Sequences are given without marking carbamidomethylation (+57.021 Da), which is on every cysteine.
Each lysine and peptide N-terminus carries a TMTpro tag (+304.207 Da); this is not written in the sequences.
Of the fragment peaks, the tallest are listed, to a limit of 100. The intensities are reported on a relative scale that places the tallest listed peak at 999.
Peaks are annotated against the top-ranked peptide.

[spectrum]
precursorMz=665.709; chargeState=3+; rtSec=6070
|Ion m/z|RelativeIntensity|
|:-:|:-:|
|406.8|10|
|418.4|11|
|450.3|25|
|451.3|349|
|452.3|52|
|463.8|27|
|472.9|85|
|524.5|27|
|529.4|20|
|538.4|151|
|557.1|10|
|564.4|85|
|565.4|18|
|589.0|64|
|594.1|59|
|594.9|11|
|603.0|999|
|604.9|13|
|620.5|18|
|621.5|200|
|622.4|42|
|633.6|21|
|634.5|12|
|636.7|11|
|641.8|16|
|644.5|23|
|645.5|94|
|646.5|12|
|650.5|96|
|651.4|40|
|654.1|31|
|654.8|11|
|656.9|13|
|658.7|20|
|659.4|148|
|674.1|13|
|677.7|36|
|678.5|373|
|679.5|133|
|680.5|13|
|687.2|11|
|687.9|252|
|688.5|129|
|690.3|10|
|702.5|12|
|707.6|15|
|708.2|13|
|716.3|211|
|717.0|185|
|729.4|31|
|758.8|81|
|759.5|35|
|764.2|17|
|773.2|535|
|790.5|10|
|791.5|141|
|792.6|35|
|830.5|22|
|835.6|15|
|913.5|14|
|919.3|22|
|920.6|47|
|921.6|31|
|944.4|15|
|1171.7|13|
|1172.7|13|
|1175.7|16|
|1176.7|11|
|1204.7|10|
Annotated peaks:
451.3  y1
564.4  y2
621.5  y3
678.5  y4
791.5  y5
920.6  y6
729.4  b4
830.5  b5
472.9  b6++
538.4  b7++
603.0  b8++
659.4  b9++
687.9  b10++
716.3  b11++
773.2  b12++
463.8  b6-H2O++
650.5  b9-H2O++
452.3  y1 isotope
565.4  y2 isotope
622.4  y3 isotope
679.5  y4 isotope
792.6  y5 isotope
921.6  y6 isotope
Matches:
- SHSITNMEIGGLK - 99%
Intensity explained: 76%
Cleavages seen: 9 of 12
Residues the ladder does not order: S1-I4

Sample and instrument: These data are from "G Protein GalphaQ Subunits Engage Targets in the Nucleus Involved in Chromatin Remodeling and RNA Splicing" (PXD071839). The sample was taken from Homo sapiens. Biotin labeling (500 µM, 1 h), streptavidin pulldown, on-bead trypsin digestion, TMT10plex labeling, high-pH reversed-phase fractionation into 8 fractions; nano-LC C18 on Orbitrap Fusion with multinotch SPS-MS3; Proteome Discoverer 2.4. Peptides were generated by digestion with trypsin. Precursors were fragmented using CID; instrument: Orbitrap Fusion. Fragment m/z values are accurate only to about 0.5.